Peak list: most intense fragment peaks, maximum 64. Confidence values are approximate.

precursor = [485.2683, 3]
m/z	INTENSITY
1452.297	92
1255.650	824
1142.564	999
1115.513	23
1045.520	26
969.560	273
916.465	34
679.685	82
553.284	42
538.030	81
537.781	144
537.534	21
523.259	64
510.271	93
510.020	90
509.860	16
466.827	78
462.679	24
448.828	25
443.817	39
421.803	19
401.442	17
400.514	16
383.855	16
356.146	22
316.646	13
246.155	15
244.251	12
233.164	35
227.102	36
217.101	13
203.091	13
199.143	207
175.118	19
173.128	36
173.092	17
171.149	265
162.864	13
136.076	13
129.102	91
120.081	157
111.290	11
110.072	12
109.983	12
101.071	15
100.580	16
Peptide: VVLPEEVSKDNPK - high, 90%
Elemental formula: C64H108N16O22
Calculated monoisotopic mass: 1452.7824 Da
Precursor error: +0.5 ppm
Matched intensity: 61%
Backbone bonds with an ion: 4 of 12
Protein: Clusterin (Clu, Q06890)
Observed mass: 1452.783 Da
Order taken from the database: E6-K13
Fragment annotation: 916.47: y8, 1045.52: y9, 523.26: y9++, 1142.56: y10, 1255.65: y11, 199.14: b2, 129.10: y1-H2O, 171.15: a2, 227.10: int PE, 356.15: int PEE

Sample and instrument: Organism(s): Mus musculus. Digestion enzyme: none used. Which instrument? Q Exactive.